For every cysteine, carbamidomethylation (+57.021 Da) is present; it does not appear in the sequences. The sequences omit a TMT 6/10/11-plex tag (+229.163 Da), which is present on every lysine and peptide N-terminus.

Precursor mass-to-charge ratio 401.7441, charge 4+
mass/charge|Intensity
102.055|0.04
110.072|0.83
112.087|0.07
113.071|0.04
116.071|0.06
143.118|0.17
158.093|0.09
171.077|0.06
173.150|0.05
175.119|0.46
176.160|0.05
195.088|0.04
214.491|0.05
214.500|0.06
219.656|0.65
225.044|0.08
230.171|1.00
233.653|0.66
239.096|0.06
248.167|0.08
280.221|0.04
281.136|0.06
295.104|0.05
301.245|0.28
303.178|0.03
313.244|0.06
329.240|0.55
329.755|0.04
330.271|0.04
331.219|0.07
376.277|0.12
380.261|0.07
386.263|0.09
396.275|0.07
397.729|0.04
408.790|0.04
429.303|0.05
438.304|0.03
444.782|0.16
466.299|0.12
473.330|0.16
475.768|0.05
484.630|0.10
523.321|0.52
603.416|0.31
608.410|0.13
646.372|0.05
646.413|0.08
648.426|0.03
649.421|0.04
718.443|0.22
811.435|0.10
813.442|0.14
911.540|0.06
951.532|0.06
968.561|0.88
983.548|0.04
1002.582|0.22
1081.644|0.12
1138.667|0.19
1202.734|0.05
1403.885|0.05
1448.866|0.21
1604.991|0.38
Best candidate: VHGIGGGHKQR (99%)
PTMs: only the fixed ones | Theoretical neutral mass: 1602.9472 Da | Matched intensity: 55% | Source protein: Large ribosomal subunit protein uL2m (MRPL2, Q5T653) | Residues: 93-103 | Species: Homo sapiens | Measured neutral mass: 1602.947 Da | Order taken from the database: G6-K9
Interpreted peaks: 230.171 is cleaved tag, 968.561 is y7, 110.072 is Imm-H, 233.653 is b2(2+), 329.240 is b1, 523.321 is b3, 175.119 is y1, 301.245 is a1, 1138.667 is y9, 466.299 is b2, 1081.644 is y8, 158.093 is y1-17, 112.087 is Imm-R-17, 951.532 is y7-17, 911.540 is y6, 195.088 is internal HG, 438.304 is a2, 303.178 is y2

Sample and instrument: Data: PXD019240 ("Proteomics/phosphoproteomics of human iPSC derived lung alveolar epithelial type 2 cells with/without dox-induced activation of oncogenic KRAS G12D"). The specimen is from Homo sapiens. Recorded for this sample: strain: iPSC line with NKX2-1 GFP and SFTPC tdTomato reporters; material: iPSC-derived alveolar epithelial type 2 cells; genotype: doxycycline-inducible KRAS G12D in AAVS1; extract: whole proteome; tmt mix: doxycycline vs vehicle. The peptides result from digestion with trypsin. Instrument used: Q Exactive HF-X. The software merged each recognised isotope cluster into one peak at charge 1.